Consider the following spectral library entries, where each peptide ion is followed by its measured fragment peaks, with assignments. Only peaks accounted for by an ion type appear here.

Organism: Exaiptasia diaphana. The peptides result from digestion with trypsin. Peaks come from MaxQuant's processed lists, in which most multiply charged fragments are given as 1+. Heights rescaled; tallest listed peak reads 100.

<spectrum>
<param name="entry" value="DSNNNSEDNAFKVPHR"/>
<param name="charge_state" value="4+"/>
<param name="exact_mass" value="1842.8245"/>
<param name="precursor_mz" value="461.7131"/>
<Mz>110.072 120.081 158.093 175.072 175.119 203.066 205.120 230.078 276.172 299.100 301.114 312.179 409.231 484.777 508.299 636.394 783.462</Mz>
<abundance>12 19 2 22 27 4 5 14 5 4 5 7 100 4 27 25 20</abundance>
<annotation>"Imm-H" "Imm-F" "y1-17" "a2" "y1" "b2" "y3(2+)" "internal DN" "internal FK" "b3-18" "internal DNA" "y2" "y3" "y8(2+)" "y4" "y5" "y6"</annotation>
</spectrum>
Est. probability: 0.99